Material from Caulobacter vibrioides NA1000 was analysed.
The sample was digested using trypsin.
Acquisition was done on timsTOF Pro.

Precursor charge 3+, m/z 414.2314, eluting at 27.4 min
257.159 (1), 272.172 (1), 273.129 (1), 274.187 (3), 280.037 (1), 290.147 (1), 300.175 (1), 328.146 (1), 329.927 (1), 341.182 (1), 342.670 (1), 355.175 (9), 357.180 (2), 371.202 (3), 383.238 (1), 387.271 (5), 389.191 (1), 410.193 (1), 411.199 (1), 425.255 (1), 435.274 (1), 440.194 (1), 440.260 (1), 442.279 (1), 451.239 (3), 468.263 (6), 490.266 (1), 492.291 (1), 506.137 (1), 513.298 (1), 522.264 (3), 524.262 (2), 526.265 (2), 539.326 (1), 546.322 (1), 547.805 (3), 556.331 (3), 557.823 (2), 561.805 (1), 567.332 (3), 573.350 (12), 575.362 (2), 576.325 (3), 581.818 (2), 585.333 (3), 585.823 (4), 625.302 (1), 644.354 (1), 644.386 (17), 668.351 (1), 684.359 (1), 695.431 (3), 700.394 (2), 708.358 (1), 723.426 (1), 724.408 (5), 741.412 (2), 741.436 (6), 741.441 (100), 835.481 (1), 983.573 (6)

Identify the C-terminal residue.
Arginine, R.

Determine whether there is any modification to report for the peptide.
Negative.

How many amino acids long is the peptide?
It has 12 residues.

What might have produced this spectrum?
AGEGGKPAWLVR [99%]

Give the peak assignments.
y2-NH3 (257.16); y2 (274.19); b7-H2O(2+) (290.15); internal-PAW (355.18); y3 (387.27); y7(2+) (435.27); internal-PAWL (468.26); y9(2+) (492.29); y10-H2O(2+) (547.81); y4-NH3 (556.33); internal-PAWLV (567.33); y4 (573.35); y11-H2O(2+) (576.33); y5 (644.39); y6-NH3 (724.41); y6 (741.44); y9 (983.57)

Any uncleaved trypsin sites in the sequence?
The peptide contains none.

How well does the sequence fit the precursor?
Computed m/z 414.2314, giving 0.0 ppm error.

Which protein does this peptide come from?
Heme chaperone-apocytochrome heme-lyase (CCNA_02848, A0A0H3CBM0), residues 606 to 617.